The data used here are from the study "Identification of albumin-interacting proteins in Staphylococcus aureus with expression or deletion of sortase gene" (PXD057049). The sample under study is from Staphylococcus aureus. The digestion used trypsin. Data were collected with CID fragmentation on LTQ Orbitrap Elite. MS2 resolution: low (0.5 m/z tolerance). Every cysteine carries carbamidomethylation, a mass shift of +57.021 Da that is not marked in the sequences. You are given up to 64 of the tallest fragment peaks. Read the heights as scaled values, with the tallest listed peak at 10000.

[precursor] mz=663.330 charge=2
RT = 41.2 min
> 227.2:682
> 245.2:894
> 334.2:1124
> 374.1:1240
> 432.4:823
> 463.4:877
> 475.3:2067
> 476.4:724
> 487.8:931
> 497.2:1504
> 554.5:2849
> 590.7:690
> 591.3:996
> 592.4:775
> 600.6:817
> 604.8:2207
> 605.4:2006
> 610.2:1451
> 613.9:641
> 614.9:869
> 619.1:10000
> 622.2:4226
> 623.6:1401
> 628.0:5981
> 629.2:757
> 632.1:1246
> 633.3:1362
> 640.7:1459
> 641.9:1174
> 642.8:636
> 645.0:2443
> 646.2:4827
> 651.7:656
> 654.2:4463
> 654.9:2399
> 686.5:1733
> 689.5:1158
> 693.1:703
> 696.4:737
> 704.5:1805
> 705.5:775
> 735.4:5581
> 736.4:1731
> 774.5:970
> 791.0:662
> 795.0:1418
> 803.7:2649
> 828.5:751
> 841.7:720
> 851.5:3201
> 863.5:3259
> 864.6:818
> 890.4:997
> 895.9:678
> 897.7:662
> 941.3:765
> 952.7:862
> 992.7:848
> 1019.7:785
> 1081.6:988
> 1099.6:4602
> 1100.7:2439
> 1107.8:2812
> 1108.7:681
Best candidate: AFDEKLFTFHA (99%)
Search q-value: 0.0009 | Protein's organism: Bos taurus | Neutral mass: 1324.645 Da | Order taken from the database: H10-A11
Peak labels: 227.2 = y2 | 334.2 = b3 | 374.1 = y3 | 432.4 = y7²⁺ | 463.4 = b4 | 475.3 = y4 | 476.4 = y4 isotope | 554.5 = y9²⁺ | 591.3 = b5 | 619.1 = b10²⁺ or y10-H2O²⁺ | 622.2 = y5 | 628.0 = y10²⁺ | 654.2 = precursor-H2O²⁺ | 704.5 = b6 | 705.5 = b6 isotope | 735.4 = y6 | 736.4 = y6 isotope | 851.5 = b7 | 863.5 = y7 | 864.6 = y7 isotope | 952.7 = b8 | 992.7 = y8 | 1081.6 = b9-H2O | 1099.6 = b9 | 1100.7 = b9 isotope | 1107.8 = y9 | 1108.7 = y9 isotope